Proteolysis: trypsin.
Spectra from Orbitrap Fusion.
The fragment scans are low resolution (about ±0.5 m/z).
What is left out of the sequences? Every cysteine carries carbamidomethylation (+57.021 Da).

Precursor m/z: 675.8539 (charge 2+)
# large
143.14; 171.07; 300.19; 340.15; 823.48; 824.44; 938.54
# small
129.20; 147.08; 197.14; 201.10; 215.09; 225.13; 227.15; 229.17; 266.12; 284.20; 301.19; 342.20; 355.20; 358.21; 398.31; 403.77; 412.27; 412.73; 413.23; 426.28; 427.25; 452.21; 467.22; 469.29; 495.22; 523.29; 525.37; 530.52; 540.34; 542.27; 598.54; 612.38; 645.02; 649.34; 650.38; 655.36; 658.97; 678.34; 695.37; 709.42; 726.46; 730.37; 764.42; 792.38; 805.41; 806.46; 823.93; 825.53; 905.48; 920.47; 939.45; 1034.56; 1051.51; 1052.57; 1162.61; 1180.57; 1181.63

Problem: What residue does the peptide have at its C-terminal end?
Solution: Lysine, written K.

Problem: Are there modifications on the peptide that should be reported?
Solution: Nope.

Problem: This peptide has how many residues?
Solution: A total of 13 residues.

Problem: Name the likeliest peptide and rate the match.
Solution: AVELDPNSVAAHK (very high, 99%)

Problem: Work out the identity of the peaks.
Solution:
* 147.08 = y1
* 284.20 = y2
* 355.20 = y3
* 426.28 = y4
* 525.37 = y5
* 612.38 = y6
* 726.46 = y7
* 823.48 = y8
* 412.27 = y8++
* 938.54 = y9
* 1051.51 = y10
* 1180.57 = y11
* 171.07 = b2
* 300.19 = b3
* 413.23 = b4
* 129.20 = y1-H2O
* 266.12 = y2-H2O
* 709.42 = y7-NH3
* 805.41 = y8-H2O
* 920.47 = y9-H2O
* 1034.56 = y10-NH3
* 1162.61 = y11-H2O
* 143.14 = a2
* 427.25 = y4 13C
* 939.45 = y9 13C
* 1052.57 = y10 13C
* 1181.63 = y11 13C

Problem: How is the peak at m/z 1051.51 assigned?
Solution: The m/z 1051.51 peak is y10, meaning the last 10 residues (LDPNSVAAHK), charge 1+.

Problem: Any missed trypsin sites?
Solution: There are none.